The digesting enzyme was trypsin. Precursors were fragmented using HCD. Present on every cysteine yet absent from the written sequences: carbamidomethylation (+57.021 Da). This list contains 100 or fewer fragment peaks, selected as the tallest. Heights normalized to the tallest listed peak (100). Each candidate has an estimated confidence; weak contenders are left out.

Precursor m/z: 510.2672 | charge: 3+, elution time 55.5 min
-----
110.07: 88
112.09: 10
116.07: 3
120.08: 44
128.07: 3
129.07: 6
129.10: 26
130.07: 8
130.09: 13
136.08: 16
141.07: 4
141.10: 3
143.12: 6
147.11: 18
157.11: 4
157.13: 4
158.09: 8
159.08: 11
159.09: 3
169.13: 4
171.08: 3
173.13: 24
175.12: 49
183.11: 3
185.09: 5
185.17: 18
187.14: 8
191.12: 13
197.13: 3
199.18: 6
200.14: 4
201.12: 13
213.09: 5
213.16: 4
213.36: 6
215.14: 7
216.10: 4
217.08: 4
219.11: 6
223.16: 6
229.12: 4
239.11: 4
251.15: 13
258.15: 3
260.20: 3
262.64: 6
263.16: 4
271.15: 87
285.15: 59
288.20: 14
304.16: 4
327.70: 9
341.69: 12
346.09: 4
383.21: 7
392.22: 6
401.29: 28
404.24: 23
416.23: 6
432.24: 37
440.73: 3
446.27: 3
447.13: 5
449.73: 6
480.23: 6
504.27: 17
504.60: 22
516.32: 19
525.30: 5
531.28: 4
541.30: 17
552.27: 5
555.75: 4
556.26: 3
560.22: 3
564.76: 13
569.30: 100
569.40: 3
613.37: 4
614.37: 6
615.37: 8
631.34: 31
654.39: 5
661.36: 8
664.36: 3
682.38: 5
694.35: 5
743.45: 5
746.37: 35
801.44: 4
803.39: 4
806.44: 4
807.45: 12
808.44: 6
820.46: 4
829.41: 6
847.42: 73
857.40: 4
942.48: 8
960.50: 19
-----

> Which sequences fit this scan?
RQFHLTDDDLLR
Confidence in the match: confident
Not ruled out: none found

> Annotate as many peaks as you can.
| m/z | ion |
|---|---|
| 110.07 | imm(H) |
| 112.09 | imm(R-NH3) |
| 120.08 | imm(F) |
| 157.11 | y1-H2O |
| 158.09 | y1-NH3 |
| 175.12 | y1 |
| 187.14 | int LT-CO |
| 197.13 | int LT-H2O |
| 201.12 | int DL-CO |
| 215.14 | int LT |
| 217.08 | int TD |
| 223.16 | int HL-CO |
| 229.12 | int DL |
| 251.15 | int HL |
| 285.15 | b4^2 |
| 288.20 | y2 |
| 341.69 | b5^2 |
| 346.09 | int DDD |
| 383.21 | b6-H2O^2 |
| 392.22 | b6^2 |
| 401.29 | y3 |
| 404.24 | a3 |
| 432.24 | b3 |
| 440.73 | b7-H2O^2 |
| 447.13 | int TDDD |
| 449.73 | b7^2 |
| 504.27 | p-H2O^3 |
| 504.60 | p-H2O^3+i |
| 516.32 | y4 |
| 541.30 | a4 |
| 552.27 | b4-NH3 |
| 555.75 | b9-H2O^2 |
| 564.76 | b9^2 |
| 569.30 | b4 |
| 631.34 | y5 |
| 654.39 | a5 |
| 682.38 | b5 |
| 746.37 | y6 |
| 829.41 | y7-H2O |
| 847.42 | y7 |
| 960.50 | y8 |